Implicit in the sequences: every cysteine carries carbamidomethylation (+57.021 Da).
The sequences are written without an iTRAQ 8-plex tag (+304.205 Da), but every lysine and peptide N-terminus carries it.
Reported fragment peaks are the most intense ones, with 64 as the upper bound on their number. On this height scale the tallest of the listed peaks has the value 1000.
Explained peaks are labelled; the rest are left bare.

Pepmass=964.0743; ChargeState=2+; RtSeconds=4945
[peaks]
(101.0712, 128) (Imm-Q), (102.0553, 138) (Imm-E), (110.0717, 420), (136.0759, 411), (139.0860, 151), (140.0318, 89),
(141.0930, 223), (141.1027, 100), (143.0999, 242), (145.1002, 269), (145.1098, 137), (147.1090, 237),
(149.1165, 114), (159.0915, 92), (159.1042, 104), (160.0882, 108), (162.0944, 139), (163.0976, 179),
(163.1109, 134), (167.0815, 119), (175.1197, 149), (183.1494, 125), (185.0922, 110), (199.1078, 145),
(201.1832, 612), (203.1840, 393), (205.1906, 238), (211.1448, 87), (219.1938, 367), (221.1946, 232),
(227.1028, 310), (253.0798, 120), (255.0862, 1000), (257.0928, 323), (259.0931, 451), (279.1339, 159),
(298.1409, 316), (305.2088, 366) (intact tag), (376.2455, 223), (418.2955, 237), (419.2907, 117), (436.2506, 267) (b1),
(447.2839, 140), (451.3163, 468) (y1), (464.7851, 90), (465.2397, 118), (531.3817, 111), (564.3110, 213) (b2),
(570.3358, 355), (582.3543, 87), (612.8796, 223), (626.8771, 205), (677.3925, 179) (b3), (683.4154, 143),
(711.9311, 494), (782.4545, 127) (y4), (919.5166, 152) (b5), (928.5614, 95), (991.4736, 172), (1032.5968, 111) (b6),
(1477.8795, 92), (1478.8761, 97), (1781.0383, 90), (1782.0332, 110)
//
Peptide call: MQLLEIITTEK (90%)
Chemical formula: C72[13C]14H151N19[15N]2O25S
Calculated mass: 1926.1321 Da
Error: +1.0 ppm
Bond coverage: 7 of 10
Source protein: Trifunctional enzyme subunit alpha, mitochondrial (HADHA, P40939)
Stretches of unproven order: L4-E5, T8-E10

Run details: The sample was obtained from Homo sapiens. The proteins were cleaved with trypsin. The mass spectrometer was Q Exactive.